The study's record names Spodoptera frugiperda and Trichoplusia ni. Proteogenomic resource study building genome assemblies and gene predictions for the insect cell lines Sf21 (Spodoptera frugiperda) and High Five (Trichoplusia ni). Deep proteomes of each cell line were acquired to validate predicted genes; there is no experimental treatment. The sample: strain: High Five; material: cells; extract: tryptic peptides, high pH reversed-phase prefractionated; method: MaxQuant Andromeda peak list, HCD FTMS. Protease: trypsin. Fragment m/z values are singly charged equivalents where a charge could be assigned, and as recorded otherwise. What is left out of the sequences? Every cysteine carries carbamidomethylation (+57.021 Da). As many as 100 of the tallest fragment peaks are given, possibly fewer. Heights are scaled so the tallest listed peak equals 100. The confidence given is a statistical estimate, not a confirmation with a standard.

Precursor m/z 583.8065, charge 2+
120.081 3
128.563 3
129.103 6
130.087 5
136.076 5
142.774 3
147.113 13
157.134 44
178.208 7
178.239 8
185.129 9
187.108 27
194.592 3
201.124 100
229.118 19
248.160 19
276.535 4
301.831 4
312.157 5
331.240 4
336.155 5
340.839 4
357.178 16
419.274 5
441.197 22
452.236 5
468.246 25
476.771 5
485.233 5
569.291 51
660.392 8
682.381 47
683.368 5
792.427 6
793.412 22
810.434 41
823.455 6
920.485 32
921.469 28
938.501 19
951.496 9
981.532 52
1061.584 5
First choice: DLQQLTGYTK
Assignment confidence: 99%
Formula: C51H83N13O18 | Calculated mass: 1165.5979 Da | Precursor error: +0.5 ppm | Share of listed intensity explained: 64% | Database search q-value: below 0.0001 | Protein: LYR motif-containing protein 2 (LOC113505776, A0A7E5WU75) | Residues: 77-86 | Protein's organism: Trichoplusia ni | Neutral mass: 1165.598 Da | Residues the ladder does not order: D1-L2, G7-Y8
Fragment assignments:
ion	m/z
a2	201.12
y5	569.29
y6	682.38
y7	810.43
y8-H2O	920.49
y8-NH3	921.47
y4	468.25
y7-NH3	793.41
b2	229.12
y2	248.16
y8	938.50
b3	357.18
y1	147.11
y1-H2O	129.10
y7-H2O	792.43
y1-NH3	130.09
b4	485.23
immonium Y	136.08